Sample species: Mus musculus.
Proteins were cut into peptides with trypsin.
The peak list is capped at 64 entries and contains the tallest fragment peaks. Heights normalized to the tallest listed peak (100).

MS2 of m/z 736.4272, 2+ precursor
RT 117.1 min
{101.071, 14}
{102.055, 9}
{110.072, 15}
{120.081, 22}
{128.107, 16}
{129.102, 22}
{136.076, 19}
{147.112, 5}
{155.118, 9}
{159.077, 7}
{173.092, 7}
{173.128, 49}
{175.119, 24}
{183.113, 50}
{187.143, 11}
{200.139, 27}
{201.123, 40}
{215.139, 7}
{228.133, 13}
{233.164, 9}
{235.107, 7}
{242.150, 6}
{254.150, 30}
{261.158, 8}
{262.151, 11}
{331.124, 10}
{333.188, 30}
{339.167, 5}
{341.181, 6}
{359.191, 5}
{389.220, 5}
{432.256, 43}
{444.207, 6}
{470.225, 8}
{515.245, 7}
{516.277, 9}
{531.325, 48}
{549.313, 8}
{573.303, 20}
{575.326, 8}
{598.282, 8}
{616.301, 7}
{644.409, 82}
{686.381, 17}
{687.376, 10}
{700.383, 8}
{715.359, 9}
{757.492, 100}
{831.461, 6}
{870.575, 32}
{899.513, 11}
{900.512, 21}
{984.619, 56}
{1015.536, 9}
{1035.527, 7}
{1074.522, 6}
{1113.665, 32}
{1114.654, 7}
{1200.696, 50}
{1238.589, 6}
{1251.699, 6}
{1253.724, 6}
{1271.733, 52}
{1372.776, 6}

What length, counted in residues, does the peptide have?
Length: 14 residues.

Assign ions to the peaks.
175.119 (y1 +R); 262.151 (y2 +S); 333.188 (y3 +A); 432.256 (y4 +V); 531.325 (y5 +V); 644.409 (y6 +L); 757.492 (y7 +L); 870.575 (y8 +L); 984.619 (y9 +N); 1113.665 (y10 +E); 1200.696 (y11 +S); 1271.733 (y12 +A); 1372.776 (y13 +T); 201.123 (b2 +VT); 359.191 (b4 +AS); 715.359 (b7 +ENL); 1253.724 (y12-H2O); 183.113 (b2-H2O); 254.150 (b3-H2O); 341.181 (b4-H2O); 470.225 (b5-H2O); 173.128 (a2); 159.077 (AS internal); 173.092 (TA internal); 200.139 (NL-CO internal); 228.133 (NL internal); 331.124 (SEN internal); 444.207 (SENL internal); 102.055 (E immonium)

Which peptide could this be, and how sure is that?
VTASENLLLVVASR - 99%

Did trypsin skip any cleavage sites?
Count: 0.